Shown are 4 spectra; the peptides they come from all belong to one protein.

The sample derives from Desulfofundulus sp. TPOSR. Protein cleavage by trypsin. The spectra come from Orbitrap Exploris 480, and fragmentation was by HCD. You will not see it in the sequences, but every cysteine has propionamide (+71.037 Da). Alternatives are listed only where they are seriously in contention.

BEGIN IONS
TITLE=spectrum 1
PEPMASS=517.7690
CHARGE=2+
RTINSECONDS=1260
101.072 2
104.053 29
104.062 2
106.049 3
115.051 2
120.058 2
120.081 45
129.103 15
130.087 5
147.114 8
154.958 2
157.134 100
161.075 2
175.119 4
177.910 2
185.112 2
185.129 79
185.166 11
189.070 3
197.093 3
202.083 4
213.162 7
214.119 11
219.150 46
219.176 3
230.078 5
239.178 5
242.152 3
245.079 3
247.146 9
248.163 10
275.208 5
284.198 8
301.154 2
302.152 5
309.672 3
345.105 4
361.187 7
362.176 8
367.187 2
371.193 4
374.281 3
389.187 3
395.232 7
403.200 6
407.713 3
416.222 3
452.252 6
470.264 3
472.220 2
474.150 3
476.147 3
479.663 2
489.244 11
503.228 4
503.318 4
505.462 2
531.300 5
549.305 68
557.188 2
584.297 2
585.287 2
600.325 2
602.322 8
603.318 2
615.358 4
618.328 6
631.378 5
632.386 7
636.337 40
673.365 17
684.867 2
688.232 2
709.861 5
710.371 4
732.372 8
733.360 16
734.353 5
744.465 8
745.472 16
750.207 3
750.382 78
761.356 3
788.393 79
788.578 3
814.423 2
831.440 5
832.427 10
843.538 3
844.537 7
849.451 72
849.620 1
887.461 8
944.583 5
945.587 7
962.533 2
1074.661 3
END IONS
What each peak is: 175.119 y1 +R | 361.187 y3 +GE | 489.244 y4 +Q | 602.322 y5 +L | 673.365 y6 +A | 788.393 y7 +D | 887.461 y8 +V | 247.146 b2 +FV | 362.176 b3 +D | 472.220 y4-17 | 219.150 a2 | 101.072 Q immonium | 120.081 F immonium
Candidates:
1) FVDALQGER	99%
Another precursor seems to contribute: ALVNSPGFTK (2+, m/z 517.29): 147.114 y1 | 185.129 b2 | 248.163 y2 | 284.198 b3 | 395.232 y3 | 452.252 y4 | 549.305 y5 | 636.337 y6 | 750.382 y7 | 849.451 y8 | 962.533 y9

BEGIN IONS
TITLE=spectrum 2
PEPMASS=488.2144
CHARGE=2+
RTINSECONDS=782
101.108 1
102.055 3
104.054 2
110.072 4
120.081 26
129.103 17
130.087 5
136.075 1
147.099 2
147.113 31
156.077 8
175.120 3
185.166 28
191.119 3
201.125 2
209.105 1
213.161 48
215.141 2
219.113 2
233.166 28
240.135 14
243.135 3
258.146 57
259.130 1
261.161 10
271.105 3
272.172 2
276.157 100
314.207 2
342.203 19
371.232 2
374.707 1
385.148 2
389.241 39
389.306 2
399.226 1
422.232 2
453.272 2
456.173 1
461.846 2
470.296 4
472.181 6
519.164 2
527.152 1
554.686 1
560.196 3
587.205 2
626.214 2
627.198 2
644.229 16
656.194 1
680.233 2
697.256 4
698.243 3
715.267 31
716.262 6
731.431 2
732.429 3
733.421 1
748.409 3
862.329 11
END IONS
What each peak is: 156.077 y1 +H | 271.105 y2 +D | 385.148 y3 +N | 472.181 y4 +S | 587.205 y5 +D | 644.229 y6 +G | 715.267 y7 +A | 862.329 y8 +F | 261.161 b2 +IF | 626.214 y6-18 | 627.198 y6-17 | 697.256 y7-18 | 698.243 y7-17 | 233.166 a2 | 110.072 H immonium | 120.081 F immonium
Candidates:
1) IFAGDSNDH	99%

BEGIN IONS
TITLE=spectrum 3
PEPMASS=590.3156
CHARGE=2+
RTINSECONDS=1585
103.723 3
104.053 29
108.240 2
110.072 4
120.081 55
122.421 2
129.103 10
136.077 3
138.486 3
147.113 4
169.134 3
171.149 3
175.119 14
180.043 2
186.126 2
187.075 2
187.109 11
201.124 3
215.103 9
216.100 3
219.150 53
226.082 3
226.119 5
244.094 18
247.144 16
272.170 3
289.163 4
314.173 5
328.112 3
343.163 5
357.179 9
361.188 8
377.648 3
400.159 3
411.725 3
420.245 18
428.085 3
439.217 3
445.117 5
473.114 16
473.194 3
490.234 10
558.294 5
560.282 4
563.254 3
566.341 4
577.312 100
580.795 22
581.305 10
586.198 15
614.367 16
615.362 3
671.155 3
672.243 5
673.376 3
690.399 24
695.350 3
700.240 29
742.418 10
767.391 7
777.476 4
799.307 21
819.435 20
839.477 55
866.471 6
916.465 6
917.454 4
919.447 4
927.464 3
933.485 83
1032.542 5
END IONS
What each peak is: 175.119 y1 +R | 577.312 y5 | 289.163 y5^2 | 690.399 y6 +L | 819.435 y7 +E | 933.485 y8 +N | 1032.542 y9 +V | 247.144 b2 +FV | 361.188 b3 +N | 490.234 b4 +E | 560.282 y5-17 | 673.376 y6-17 | 473.194 b4-17 | 916.465 b8-18 | 917.454 b8-17 | 219.150 a2 | 581.305 precursor-18^2 | 216.100 int(NE-28) | 226.082 int(NE-18) | 244.094 int(NE) | 343.163 int(VNE) | 357.179 int(NEL) | 120.081 F immonium | 136.077 Y immonium
Candidates:
1) FVNELPAYAR	99%

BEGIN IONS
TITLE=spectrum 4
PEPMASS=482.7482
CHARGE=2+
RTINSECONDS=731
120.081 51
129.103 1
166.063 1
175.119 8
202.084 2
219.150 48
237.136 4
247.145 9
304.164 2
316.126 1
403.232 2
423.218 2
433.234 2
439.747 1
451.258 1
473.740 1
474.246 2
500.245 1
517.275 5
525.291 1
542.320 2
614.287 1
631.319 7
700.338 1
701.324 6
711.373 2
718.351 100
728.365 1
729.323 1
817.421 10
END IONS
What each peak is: 175.119 y1 +R | 304.164 y2 +E | 403.232 y3 +V | 517.275 y4 +N | 631.319 y5 +N | 718.351 y6 +S | 817.421 y7 +V | 247.145 b2 +FV | 500.245 y4-17 | 614.287 y5-17 | 700.338 y6-18 | 701.324 y6-17 | 219.150 a2 | 473.740 precursor-18^2 | 202.084 int(SN) | 316.126 int(SNN) | 120.081 F immonium
Candidates:
1) FVSNNVER	99%

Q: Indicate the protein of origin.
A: ATP-binding protein (SAMN02745219_01082, A0A1M6E0A6, Desulfofundulus thermosubterraneus).

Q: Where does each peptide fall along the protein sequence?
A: FVDALQGER (45-53), FVSNNVER (841-848), FVNELPAYAR (884-893), IFAGDSNDH (1126-1134).

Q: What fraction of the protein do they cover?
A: The protein has 1134 residues and they cover 36 of them (3%).